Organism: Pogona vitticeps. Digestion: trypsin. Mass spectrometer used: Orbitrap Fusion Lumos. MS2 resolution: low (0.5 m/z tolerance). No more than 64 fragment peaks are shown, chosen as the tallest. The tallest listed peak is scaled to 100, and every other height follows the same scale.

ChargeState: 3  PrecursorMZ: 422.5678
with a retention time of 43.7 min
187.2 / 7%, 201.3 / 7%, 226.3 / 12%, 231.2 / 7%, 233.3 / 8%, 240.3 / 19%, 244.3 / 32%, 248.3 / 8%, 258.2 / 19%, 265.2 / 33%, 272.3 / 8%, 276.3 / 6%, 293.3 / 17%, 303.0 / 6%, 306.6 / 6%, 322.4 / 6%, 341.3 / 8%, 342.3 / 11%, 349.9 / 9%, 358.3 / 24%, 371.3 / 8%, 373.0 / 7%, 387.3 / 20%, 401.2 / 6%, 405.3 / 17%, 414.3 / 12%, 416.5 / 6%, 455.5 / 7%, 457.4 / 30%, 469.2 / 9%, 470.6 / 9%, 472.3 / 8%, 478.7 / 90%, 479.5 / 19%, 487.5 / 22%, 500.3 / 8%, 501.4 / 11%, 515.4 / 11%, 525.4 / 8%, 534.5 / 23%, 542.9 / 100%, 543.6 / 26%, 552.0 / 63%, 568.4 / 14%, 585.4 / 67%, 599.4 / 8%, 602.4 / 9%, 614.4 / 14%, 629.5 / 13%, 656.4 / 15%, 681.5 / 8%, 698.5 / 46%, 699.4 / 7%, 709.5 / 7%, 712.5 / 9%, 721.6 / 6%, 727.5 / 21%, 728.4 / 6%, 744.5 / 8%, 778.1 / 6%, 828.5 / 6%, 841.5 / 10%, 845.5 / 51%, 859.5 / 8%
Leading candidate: YEQFIKVNPK [99%]
Modified residues: none | Calculated monoisotopic mass: 1264.6816 Da | Intensity explained: 49% | Bond coverage: 8 of 9 | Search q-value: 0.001 | Organism: Pogona vitticeps | Neutral mass: 1264.682 Da
Fragment matches:
* 244.3 = y2
* 358.3 = y3
* 457.4 = y4
* 585.4 = y5
* 698.5 = y6
* 349.9 = y6++
* 845.5 = y7
* 487.5 = y8++
* 552.0 = y9++
* 568.4 = b4
* 681.5 = b5
* 405.3 = b6++
* 542.9 = y9-H2O++
* 265.2 = a2
* 293.3 = b2 or y5++
* 699.4 = y6 iso1